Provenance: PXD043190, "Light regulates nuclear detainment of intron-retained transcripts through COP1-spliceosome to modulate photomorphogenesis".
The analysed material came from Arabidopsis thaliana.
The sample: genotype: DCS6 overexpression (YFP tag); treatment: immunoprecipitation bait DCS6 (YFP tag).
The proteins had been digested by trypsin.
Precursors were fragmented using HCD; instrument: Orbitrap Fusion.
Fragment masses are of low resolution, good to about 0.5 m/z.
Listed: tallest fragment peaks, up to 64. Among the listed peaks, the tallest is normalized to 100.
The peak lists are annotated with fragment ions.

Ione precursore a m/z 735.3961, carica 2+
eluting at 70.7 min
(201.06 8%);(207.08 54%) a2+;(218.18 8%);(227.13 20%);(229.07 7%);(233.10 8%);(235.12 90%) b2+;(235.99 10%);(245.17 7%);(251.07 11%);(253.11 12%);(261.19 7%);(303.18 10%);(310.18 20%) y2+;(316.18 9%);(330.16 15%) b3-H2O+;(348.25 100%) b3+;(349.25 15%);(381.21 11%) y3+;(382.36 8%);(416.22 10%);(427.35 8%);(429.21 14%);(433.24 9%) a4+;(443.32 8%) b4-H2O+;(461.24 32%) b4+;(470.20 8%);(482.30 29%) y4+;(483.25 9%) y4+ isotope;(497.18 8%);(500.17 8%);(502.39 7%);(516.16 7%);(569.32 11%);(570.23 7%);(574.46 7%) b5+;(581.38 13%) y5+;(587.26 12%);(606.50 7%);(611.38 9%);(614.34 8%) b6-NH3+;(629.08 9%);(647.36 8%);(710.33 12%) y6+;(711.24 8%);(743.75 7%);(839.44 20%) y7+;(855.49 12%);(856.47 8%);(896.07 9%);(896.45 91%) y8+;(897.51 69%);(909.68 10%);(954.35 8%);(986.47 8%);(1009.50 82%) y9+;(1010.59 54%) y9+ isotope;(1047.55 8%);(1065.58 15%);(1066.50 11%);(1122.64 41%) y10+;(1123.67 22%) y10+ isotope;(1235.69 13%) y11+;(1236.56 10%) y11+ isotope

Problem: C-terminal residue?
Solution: Lysine, symbol K.

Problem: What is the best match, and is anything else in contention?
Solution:
1. SFLLLGEEVTAYK 99%

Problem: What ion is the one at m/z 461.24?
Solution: m/z 461.24: b4+, the first 4 residues (SFLL), charge 1+.

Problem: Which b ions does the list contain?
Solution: b2, b3, b4 and b5.